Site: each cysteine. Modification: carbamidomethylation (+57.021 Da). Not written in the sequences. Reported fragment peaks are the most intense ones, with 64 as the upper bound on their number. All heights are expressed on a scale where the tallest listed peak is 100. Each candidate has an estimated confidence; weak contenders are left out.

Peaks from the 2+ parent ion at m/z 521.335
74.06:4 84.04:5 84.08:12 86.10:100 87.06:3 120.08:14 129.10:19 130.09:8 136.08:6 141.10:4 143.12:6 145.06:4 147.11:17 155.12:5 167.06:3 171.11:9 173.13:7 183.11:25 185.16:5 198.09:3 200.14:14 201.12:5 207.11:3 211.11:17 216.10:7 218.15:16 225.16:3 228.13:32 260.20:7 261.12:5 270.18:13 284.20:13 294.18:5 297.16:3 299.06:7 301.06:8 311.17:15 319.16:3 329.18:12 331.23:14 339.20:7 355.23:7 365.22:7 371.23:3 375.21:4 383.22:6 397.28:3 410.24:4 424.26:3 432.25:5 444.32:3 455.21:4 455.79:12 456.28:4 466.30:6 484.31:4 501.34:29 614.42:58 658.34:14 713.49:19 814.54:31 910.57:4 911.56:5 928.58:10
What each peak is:
| m/z | ion |
|---|---|
| 74.06 | Imm-T |
| 84.08 | Imm-K-NH3 |
| 86.10 | Imm-L/I |
| 87.06 | Imm-N |
| 129.10 | y1-H2O |
| 130.09 | y1-NH3 |
| 143.12 | int LG-CO |
| 147.11 | y1 |
| 171.11 | int LG |
| 198.09 | int NT-H2O |
| 200.14 | a2 |
| 201.12 | y2-NH3 |
| 211.11 | b2-NH3 |
| 216.10 | int NT |
| 218.15 | y2 |
| 228.13 | b2 |
| 270.18 | int VLG |
| 284.20 | int LGL |
| 311.17 | b3-H2O |
| 329.18 | b3 |
| 331.23 | y3 |
| 355.23 | int GLLA |
| 371.23 | int TVLG |
| 397.28 | int LGLL |
| 410.24 | b4-H2O |
| 444.32 | y4 |
| 455.79 | y9-H2O++ |
| 456.28 | y9-NH3++ |
| 484.31 | y5-NH3 |
| 501.34 | y5 |
| 614.42 | y6 |
| 713.49 | y7 |
| 814.54 | y8 |
| 910.57 | y9-H2O |
| 928.58 | y9 |
Assignment: LNTVLGLLAK (prob. 0.99)
Calculated mass: 1040.6594 Da
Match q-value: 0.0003
Organism: Segatella baroniae
Observed mass: 1040.655 Da
Residues the ladder does not order: none

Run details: Organism of origin: Segatella baroniae B14. Sample conditions: strain: B14; material: cells; medium: M2-B. The peptides result from digestion with trypsin. The peptide ions were fragmented by HCD; the mass spectrometer was Q Exactive HF.